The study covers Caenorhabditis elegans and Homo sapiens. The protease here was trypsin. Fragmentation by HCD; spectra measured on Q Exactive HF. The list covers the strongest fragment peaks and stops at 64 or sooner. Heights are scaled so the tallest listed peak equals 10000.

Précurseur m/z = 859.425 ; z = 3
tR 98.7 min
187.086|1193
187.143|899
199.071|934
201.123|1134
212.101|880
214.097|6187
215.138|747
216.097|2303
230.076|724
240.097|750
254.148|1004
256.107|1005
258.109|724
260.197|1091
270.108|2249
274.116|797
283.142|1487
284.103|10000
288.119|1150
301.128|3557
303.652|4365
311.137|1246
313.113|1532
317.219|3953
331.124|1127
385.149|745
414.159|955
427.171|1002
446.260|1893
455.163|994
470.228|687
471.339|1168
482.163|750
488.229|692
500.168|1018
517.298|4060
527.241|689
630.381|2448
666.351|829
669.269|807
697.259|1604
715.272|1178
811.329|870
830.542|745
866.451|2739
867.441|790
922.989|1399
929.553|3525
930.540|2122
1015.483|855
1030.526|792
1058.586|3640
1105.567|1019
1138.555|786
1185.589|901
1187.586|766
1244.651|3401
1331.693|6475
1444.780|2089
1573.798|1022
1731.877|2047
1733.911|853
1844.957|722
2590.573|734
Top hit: WNTDNTLGTEISWENK(+57.02)LAEGLK
Posterior probability: 0.75
Not ruled out: another sequence or form (0.25)
Peak identities:
mz,ion
187.14,internal TL-CO
201.12,internal IS
215.14,internal TL
216.10,internal NT
230.08,internal DN
240.10,internal AEG-H2O
256.11,internal SW-H2O
258.11,internal AEG
260.20,y2
270.11,internal GTE-H2O
274.12,internal SW
284.10,b2-NH3
288.12,internal GTE
301.13,b2
313.11,internal NTD-H2O
317.22,y3
331.12,internal NTD
385.15,b3-NH3
446.26,y4
500.17,b4-NH3
517.30,y5
630.38,y6
666.35,y11++
715.27,b6-NH3
866.45,y15++
922.99,y16++
929.55,y8
1030.53,y18++
1058.59,y9
1138.56,y20++
1244.65,y10
1331.69,y11
1444.78,y12
1573.80,y13
1731.88,y15
1844.96,y16